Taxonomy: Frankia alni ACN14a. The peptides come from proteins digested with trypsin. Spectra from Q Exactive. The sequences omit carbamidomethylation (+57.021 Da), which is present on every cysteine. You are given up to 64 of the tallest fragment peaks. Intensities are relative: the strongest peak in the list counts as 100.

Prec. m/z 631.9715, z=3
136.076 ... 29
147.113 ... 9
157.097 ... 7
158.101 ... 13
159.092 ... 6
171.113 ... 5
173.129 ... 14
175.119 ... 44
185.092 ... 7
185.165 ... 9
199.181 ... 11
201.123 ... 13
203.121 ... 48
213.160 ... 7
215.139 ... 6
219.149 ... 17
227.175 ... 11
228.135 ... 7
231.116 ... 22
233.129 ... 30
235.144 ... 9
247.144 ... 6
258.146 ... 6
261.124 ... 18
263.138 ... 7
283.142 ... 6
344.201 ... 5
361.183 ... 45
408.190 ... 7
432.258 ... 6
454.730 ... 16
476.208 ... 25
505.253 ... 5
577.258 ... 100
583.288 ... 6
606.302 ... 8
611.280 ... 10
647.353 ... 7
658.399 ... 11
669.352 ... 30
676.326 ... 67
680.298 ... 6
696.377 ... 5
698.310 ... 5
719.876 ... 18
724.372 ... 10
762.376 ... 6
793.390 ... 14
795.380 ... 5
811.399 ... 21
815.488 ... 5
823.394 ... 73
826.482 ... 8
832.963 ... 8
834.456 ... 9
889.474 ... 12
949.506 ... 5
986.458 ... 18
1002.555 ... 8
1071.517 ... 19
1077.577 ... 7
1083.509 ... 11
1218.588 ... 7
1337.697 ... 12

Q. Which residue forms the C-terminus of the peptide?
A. R (arginine).

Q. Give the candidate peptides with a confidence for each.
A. FDKGYISPYFVTDADR
Match probability: 99%
Close rivals: none close

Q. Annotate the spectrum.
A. Y immonium = 136.076 | internal-SP-CO = 157.097 | internal-IS-CO = 173.129 | y1 = 175.119 | internal-SP = 185.092 | internal-IS = 201.123 | internal-FV-CO = 219.149 | internal-PY-CO = 233.129 | internal-FV = 247.144 | internal-PY = 261.124 | y3 = 361.183 | internal-PYF = 408.190 | b8²⁺ = 454.730 | y4 = 476.208 | y5 = 577.258 | a5 = 583.288 | b5 = 611.280 | y6 = 676.326 | a6 = 696.377 | b6 = 724.372 | b7-H2O = 793.390 | b7 = 811.399 | y7 = 823.394 | y8 = 986.458 | b9 = 1071.517 | y9 = 1083.509 | b10 = 1218.588
Probable co-eluting peptide: MVIITPYDKSSLASIEK (3+, m/z 632.34): y1 = 147.113 | b2 = 231.116 | b3 = 344.201 | y8 = 834.456 | y10 = 1077.577 | y12 = 1337.697